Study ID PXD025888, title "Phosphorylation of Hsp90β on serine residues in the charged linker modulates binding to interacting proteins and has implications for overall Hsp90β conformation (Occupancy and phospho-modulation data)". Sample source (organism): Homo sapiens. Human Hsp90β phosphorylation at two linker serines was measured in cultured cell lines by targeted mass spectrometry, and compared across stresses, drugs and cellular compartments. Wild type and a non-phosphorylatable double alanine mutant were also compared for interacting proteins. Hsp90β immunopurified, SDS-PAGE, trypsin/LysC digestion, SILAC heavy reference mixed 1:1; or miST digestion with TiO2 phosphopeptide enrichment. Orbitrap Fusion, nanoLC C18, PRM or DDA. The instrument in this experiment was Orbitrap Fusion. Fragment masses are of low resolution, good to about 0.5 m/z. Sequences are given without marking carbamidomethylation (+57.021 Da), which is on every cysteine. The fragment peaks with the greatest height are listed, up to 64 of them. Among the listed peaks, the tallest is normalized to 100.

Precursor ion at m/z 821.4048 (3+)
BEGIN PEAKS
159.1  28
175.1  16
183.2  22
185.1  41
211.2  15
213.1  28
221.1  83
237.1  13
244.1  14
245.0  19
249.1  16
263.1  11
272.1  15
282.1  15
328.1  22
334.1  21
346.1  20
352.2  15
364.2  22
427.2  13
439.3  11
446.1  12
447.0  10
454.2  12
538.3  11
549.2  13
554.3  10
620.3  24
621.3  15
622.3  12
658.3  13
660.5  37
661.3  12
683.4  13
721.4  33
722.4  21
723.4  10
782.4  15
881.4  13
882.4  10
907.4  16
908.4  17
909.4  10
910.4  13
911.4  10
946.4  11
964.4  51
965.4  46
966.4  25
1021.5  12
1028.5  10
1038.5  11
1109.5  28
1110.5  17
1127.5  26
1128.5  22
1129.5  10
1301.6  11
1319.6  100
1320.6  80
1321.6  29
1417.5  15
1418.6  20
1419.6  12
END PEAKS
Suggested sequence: TFDETVSTYVPLAQQVEDFHK(+8.01) (confidence 99%)
Mods: a heavy SILAC label on K21 | Monoisotopic mass: 2461.1893 Da | Explained intensity: 39% | Protein match: Targeting protein for Xklp2 (TPX2, Q9ULW0) | Protein positions: 316-336 | Taxon: Homo sapiens | Stretches of unproven order: T1-F2, E4-T8, P11-L12, F19-K21
Peak assignments:
BEGIN PEAKS
159.1  28 "?"
175.1  16 "?"
183.2  22 "?"
185.1  41 "?"
211.2  15 "?"
213.1  28 "?"
221.1  83 "a2"
237.1  13 "?"
244.1  14 "?"
245.0  19 "?"
249.1  16 "b2"
263.1  11 "?"
272.1  15 "?"
282.1  15 "?"
328.1  22 "?"
334.1  21 "?"
346.1  20 "b3-H2O"
352.2  15 "?"
364.2  22 "b3"
427.2  13 "?"
439.3  11 "y3"
446.1  12 "?"
447.0  10 "?"
454.2  12 "?"
538.3  11 "?"
549.2  13 "?"
554.3  10 "y4"
620.3  24 "?"
621.3  15 "?"
622.3  12 "?"
658.3  13 "?"
660.5  37 "y11++"
661.3  12 "?"
683.4  13 "y5"
721.4  33 "?"
722.4  21 "?"
723.4  10 "?"
782.4  15 "y6"
881.4  13 "b8"
882.4  10 "?"
907.4  16 "?"
908.4  17 "?"
909.4  10 "?"
910.4  13 "y7"
911.4  10 "?"
946.4  11 "?"
964.4  51 "?"
965.4  46 "?"
966.4  25 "?"
1021.5  12 "y8-NH3"
1028.5  10 "?"
1038.5  11 "y8"
1109.5  28 "y9"
1110.5  17 "y9 isotope"
1127.5  26 "?"
1128.5  22 "?"
1129.5  10 "?"
1301.6  11 "?"
1319.6  100 "y11"
1320.6  80 "y11 isotope"
1321.6  29 "?"
1417.5  15 "?"
1418.6  20 "y12"
1419.6  12 "y12 isotope"
END PEAKS